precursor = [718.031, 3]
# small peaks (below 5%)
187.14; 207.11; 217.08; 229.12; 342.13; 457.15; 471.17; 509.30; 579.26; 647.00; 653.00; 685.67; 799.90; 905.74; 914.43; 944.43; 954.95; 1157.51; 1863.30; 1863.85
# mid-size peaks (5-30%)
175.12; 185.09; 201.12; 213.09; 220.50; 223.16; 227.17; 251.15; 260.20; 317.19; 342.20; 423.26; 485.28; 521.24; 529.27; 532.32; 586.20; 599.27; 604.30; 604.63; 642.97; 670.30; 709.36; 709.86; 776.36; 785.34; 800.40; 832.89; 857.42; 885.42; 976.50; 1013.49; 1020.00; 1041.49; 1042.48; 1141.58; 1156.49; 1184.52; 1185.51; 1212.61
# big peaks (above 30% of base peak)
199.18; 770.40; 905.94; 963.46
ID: IIDPDEEKAKQDPSYYLK
Chance of being right: 0.99
PTMs: none
Molecular formula: C97H150N22O33
Theoretical neutral mass: 2151.0736 Da
Explained intensity: 64%
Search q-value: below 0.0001
Protein: RING-type E3 ubiquitin-protein ligase PPIL2 (PPIL2, Q13356)
Position in protein: 181-198
Precursor neutral mass: 2151.071 Da
Residues the ladder does not order: E6-K8, Q11-D12, P13-Y15, L17-K18
Labelled peaks:
185.09 → int. PS
199.18 → a2
201.12 → int. ID-CO
213.09 → int. DP
227.17 → b2
229.12 → int. ID
260.20 → y2
342.13 → int. PDE
342.20 → b3
423.26 → y3
457.15 → int. DPDE
471.17 → int. PDEE
599.27 → int. PDEEK
604.30 → y15+++
604.63 → y15+++ M+1
670.30 → int. PDEEKA
770.40 → y6
799.90 → y13++
800.40 → y13++ M+1
857.42 → y14++
905.94 → y15++
954.95 → y16-NH3++
963.46 → y16++
1013.49 → y8
1020.00 → y17++
1141.58 → y9
1212.61 → y10

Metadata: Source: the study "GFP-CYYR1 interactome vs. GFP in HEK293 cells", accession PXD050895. The origin of the sample is Homo sapiens. The protease used was trypsin. Instrument = Q Exactive HF-X; fragmentation = HCD.